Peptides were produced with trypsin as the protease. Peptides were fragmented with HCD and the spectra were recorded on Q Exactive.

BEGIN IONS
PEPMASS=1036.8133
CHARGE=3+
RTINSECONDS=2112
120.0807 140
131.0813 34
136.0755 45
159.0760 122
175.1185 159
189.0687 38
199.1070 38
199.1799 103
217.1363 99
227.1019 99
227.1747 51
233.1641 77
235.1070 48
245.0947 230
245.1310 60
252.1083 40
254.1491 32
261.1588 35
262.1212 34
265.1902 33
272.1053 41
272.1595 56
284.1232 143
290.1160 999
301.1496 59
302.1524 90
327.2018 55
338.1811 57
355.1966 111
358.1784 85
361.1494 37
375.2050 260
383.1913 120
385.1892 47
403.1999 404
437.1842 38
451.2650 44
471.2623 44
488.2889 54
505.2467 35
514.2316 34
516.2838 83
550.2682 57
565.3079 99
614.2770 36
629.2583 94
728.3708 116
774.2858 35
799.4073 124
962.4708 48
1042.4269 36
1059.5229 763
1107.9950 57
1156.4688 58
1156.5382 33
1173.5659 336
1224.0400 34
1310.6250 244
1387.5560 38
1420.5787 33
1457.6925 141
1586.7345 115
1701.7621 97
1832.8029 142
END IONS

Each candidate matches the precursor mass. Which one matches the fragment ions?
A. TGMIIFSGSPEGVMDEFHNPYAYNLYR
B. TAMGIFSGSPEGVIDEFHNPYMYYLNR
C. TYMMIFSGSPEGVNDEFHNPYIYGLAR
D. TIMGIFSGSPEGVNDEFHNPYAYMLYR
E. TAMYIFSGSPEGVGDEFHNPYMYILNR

A = TGMIIFSGSPEGVMDEFHNPYAYNLYR.

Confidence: firm
Fragment assignments: immonium F 120.0807, a2 131.0813, immonium Y 136.0755, b2 159.0760, y1 175.1185, internal GM 189.0687, internal PE-CO 199.1070, internal II-CO 199.1799, internal MI-CO 217.1363, internal PE 227.1019, internal II 227.1747, internal IF-CO 233.1641, internal FS 235.1070, internal MI 245.1310, internal HN 252.1083, internal IF 261.1588, a3 262.1212, b3-H2O 272.1053, internal PEG 284.1232, b3 290.1160, internal GMI 302.1524, y2 338.1811, a4 375.2050, internal PEGV 383.1913, b4-H2O 385.1892, b4 403.1999, y3 451.2650, a5 488.2889, internal PEGVM 514.2316, b5 516.2838, y4 565.3079, internal PEGVMD 629.2583, y5 728.3708, y6 799.4073, y7 962.4708, y8 1059.5229, y18++ 1107.9950, y9-NH3 1156.5382, y9 1173.5659, y10 1310.6250, y11 1457.6925, y12 1586.7345, y13 1701.7621, y14 1832.8029